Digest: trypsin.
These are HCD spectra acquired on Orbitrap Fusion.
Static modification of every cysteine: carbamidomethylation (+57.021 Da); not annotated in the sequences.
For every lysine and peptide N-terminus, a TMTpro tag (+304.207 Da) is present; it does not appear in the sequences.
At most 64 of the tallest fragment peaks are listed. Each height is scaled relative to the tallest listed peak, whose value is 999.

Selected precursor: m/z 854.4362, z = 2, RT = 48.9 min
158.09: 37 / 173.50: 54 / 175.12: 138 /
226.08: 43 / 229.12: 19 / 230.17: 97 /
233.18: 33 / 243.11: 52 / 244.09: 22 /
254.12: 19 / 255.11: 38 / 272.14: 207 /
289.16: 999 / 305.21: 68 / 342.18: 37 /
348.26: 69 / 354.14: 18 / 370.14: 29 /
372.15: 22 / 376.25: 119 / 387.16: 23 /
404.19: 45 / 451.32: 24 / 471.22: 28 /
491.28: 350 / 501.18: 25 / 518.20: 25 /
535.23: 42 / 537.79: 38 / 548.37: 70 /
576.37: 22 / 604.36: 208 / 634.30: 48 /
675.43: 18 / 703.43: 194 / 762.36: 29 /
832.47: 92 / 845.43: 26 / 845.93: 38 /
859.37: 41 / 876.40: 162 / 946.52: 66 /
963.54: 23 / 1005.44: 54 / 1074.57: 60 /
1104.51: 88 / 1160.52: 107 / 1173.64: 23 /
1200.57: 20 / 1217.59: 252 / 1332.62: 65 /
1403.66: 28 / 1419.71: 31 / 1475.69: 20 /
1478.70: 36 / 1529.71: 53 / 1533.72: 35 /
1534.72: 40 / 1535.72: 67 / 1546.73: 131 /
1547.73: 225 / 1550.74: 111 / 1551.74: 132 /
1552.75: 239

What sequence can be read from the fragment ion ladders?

A neutral mass of 1706.858 Da follows from the precursor at m/z 854.4362 with charge 2+.

Reading from the C-terminal end, the y series starts at water plus a proton (19.018):
y1 175.12: +156.10 = R
y2 289.16: +114.04 = N
y3 404.19: +115.03 = D
y4 535.23: +131.04 = M
y5 634.30: +99.07 = V
y6 762.36: +128.06 = Q
y7 876.40: +114.04 = N
y8 1005.44: +129.04 = E
y9 1104.51: +99.07 = V
y10 1217.59: +113.08 = L/I
y11 1332.62: +115.03 = D
The whole peptide (MH+) lies 375.25 above the last y ion, matching A with the terminal +304.21

b ladder, read from the N-terminal end, beginning with a proton (1.007):
b1 376.25: +375.24 = A with the terminal +304.21
b2 491.28: +115.03 = D
b3 604.36: +113.08 = L/I
b4 703.43: +99.07 = V
b5 832.47: +129.04 = E
b6 946.52: +114.05 = N
b7 1074.57: +128.05 = Q
b8 1173.64: +99.07 = V
b10 1419.71: +246.07 = a gap that fits D + M (order open)
From the final b ion to the full peptide (MH+, water subtracted): 270.14 = a gap that fits N + R (order open)

The match is the peptide ADIVENQVMDNR. Its calculated mass is 1706.858 Da. These steps cannot tell L from I.

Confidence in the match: 99%
Fragment assignments:
- 175.12: y1+
- 289.16: y2+
- 404.19: y3+
- 535.23: y4+
- 634.30: y5+
- 762.36: y6+
- 876.40: y7+
- 1005.44: y8+
- 1104.51: y9+
- 1217.59: y10+
- 1332.62: y11+
- 376.25: b1+
- 491.28: b2+
- 604.36: b3+
- 703.43: b4+
- 832.47: b5+
- 946.52: b6+
- 1074.57: b7+
- 1173.64: b8+
- 1419.71: b10+
- 158.09: y1-NH3+
- 272.14: y2-NH3+
- 387.16: y3-NH3+
- 518.20: y4-NH3+
- 859.37: y7-NH3+
- 1200.57: y10-NH3+
- 348.26: a1+
- 576.37: a3+
- 675.43: a4+
- 845.43: p-H2O++
- 845.93: p-NH3++
- 226.08: EN-H2O internal
- 229.12: DI internal
- 243.11: NQ internal
- 244.09: EN internal
- 342.18: NQV internal
- 354.14: ENQ-H2O internal
- 372.15: ENQ internal
- 471.22: VENQ internal
- 305.21: intact tag